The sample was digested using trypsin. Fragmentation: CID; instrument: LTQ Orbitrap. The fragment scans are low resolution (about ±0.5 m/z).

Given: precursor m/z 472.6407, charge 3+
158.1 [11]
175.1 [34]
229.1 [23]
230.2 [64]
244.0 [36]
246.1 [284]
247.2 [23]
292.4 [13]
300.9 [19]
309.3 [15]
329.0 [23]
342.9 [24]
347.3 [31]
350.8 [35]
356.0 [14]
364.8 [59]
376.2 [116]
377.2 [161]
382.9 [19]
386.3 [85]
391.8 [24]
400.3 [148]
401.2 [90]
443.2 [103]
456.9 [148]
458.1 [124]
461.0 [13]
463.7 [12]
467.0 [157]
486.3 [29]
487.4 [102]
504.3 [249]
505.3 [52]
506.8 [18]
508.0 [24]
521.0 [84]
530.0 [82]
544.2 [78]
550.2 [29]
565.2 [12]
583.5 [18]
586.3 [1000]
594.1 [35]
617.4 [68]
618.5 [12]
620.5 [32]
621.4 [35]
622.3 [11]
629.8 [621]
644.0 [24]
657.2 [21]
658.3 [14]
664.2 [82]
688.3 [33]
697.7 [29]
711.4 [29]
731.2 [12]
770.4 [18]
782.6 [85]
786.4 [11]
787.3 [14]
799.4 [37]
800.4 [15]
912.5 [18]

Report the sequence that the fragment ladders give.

In neutral form, the 3+ precursor at m/z 472.6407 has a mass of 1414.900 Da.

The y series is read from the C-terminus and starts from water plus a proton (19.018):
y1 376.2: +357.2 = K(+229.16)
y2 504.3: +128.1 = Q
y3 617.4: +113.1 = L/I
y4 688.3: +70.9 = A
End of the y ladder to MH+: 727.6 = a stretch that the mass alone does not identify

b ladder as read from the N-terminus, with a proton (1.007) as the base:
b1 386.3: +385.3 = R with the terminal +229.16
b ion 799.4: +413.1 = a stretch that the mass alone does not identify
b ion 912.5: +113.1 = L/I
Going from the last b ion to the whole peptide (MH+ minus water): 485.4 = a gap that could be K(+229.16) + Q

b 386.3 plus y 688.3 differs from the neutral mass plus two protons by 342.3 = a gap that could be R + W

Putting the steps together: [TMT6plex]-R[342.3]ALQK[TMT6plex]. This is not a full sequence. L stands for leucine or isoleucine, which have the same mass.

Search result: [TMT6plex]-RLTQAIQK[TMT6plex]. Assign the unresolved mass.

342.3 Da is LTQ, whose residues add up to 342.190.
Total: 1414.903 Da calculated, 1414.900 Da from the precursor.

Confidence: very strong
Assignments: b4 2+ at 364.8, y1 at 376.2, b1 at 386.3, b5 2+ at 400.3, b6 2+ at 456.9, precursor-H2O 3+ at 467.0, y2-H2O at 486.3, y2 at 504.3, y2 13C at 505.3, b7 2+ at 521.0, y3 at 617.4, y3 13C at 618.5, y4 at 688.3, b4-NH3 at 711.4, b5 at 799.4, b5 13C at 800.4, b6 at 912.5